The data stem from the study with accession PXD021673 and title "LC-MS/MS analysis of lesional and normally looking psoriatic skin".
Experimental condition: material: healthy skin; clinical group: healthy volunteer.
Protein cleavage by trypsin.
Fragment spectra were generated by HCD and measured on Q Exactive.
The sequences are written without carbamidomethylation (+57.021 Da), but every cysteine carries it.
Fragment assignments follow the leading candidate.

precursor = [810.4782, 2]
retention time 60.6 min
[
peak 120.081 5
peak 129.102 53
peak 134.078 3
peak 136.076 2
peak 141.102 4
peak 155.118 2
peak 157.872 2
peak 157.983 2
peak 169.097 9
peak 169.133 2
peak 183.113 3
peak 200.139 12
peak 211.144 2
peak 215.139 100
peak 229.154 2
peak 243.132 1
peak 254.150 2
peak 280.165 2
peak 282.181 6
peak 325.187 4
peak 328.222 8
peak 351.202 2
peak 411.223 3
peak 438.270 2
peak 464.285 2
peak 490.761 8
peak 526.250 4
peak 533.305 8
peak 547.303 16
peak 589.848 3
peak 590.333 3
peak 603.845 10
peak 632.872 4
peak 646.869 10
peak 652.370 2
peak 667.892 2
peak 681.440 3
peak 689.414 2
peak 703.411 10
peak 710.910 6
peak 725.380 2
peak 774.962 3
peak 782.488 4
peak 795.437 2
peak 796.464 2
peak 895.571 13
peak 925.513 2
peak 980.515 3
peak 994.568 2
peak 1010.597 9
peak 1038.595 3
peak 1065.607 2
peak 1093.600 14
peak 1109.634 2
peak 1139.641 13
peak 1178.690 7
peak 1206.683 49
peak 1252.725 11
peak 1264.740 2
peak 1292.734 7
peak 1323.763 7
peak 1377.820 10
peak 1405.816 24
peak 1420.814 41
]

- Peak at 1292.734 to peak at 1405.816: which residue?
  The residue matching the gap of 113.082 is leucine or isoleucine (L/I), residue mass 113.084.

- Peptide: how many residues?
  Its length is 15 residues.

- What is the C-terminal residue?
  Residue: valine (V).

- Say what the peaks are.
  215.139 -> y2, 1420.814 -> y13, 1405.816 -> b13, 895.571 -> y8, 1139.641 -> y10, 200.139 -> b2, 1252.725 -> y11, 646.869 -> b12++, 703.411 -> b13++, 1377.820 -> a13, 1010.597 -> y9, 169.097 -> internal PA, 328.222 -> y3, 1292.734 -> b12, 1323.763 -> y12, 710.910 -> y13++, 282.181 -> internal PAL, 782.488 -> y7, 141.102 -> internal PA-CO, 526.250 -> internal PALED, 411.223 -> b8-NH3++, 590.333 -> b11++, 774.962 -> y14++, 183.113 -> b2-NH3, 351.202 -> b4-NH3, 1264.740 -> a12, 211.144 -> internal LP, 280.165 -> b3-NH3, 725.380 -> b7, 464.285 -> b5-NH3, 994.568 -> b9, 243.132 -> internal LE

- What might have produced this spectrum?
  AKPALEDLRQGLLPV [very high]

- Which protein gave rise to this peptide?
  Apolipoprotein A-I (APOA1, P02647), residues 231 to 245.

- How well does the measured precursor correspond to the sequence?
  Computed m/z 810.4776, giving +0.7 ppm error.